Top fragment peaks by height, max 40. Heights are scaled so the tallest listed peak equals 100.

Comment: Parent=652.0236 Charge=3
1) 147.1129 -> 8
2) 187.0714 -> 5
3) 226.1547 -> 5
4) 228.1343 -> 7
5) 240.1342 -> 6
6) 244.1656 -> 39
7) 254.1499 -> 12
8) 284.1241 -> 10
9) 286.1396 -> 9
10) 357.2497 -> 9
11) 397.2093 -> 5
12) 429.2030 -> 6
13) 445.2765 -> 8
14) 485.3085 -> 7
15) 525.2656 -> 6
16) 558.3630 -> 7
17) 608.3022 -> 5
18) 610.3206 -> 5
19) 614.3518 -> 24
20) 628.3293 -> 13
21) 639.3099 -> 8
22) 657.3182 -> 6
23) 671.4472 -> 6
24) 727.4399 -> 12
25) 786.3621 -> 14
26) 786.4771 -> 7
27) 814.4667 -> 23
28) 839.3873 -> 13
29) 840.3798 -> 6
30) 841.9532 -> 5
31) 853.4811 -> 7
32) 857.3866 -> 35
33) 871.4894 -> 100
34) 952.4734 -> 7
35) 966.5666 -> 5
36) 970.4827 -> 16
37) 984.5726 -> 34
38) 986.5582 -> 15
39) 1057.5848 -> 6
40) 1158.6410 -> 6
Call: ADVQGSVEAILGSLEQLPK - very strong, 99%
Modified residues: none
Calculated monoisotopic mass: 1953.0419 Da
Error: +3.6 ppm
Share of listed intensity explained: 69%
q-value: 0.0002
Precursor neutral mass: 1953.049 Da
Order taken from the database: A1-D2, Q4-V7, A9-I10
Peak identities:
147.11 → y1
187.07 → b2
226.15 → y2-H2O
228.13 → VQ internal
244.17 → y2
286.14 → b3
357.25 → y3
485.31 → y4
614.35 → y5
639.31 → b7-H2O
657.32 → b7
727.44 → y6
786.36 → b8
814.47 → y7
839.39 → b9-H2O
840.38 → b9-NH3
853.48 → y8-H2O
871.49 → y8
952.47 → b10-H2O
966.57 → y9-H2O
970.48 → b10
984.57 → y9

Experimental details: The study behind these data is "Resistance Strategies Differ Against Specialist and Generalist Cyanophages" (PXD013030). Recorded for this sample: organism: Synechococcus; treatment: cyanophage infection. Proteins were cut into peptides with trypsin. Spectra were recorded on Q Exactive using HCD fragmentation.